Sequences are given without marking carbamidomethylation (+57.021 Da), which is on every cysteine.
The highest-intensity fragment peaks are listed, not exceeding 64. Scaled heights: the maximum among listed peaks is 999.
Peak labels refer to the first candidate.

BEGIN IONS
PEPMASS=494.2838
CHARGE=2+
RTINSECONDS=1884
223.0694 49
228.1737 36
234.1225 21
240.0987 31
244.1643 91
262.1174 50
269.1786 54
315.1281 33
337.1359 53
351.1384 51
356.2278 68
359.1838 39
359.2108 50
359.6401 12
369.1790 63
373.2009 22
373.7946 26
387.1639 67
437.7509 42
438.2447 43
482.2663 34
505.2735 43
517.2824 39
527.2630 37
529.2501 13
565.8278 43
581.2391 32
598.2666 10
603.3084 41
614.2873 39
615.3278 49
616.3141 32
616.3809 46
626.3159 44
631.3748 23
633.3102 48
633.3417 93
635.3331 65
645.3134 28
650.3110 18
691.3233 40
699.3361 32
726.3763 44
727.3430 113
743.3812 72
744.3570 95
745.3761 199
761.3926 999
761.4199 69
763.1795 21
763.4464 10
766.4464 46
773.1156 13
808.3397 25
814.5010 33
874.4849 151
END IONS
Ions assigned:
m/z 244.1643: y2 +PK
m/z 505.2735: y4 +FN
m/z 633.3417: y5 +Q
m/z 761.3926: y6 +Q
m/z 874.4849: y7 +I
m/z 437.7509: y7++
m/z 616.3141: y5-NH3
m/z 744.3570: y6-NH3
m/z 234.1225: int. FN-CO
m/z 262.1174: int. FN
m/z 517.2824: int. IQQF
Rank 1: LIQQFNPK
Reliability: firm
Alternatives: none
Monoisotopic mass: 986.5549 Da; Precursor error: -1.9 ppm; Intensity explained: 46%; Backbone bonds with an ion: 5 of 7; Residues the ladder does not order: F5-N6, P7-K8

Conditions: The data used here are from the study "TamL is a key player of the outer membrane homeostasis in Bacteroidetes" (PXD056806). Species sampled: Flavobacterium johnsoniae. The sample: medium: CYE medium. Digested with trypsin. Run on timsTOF Pro.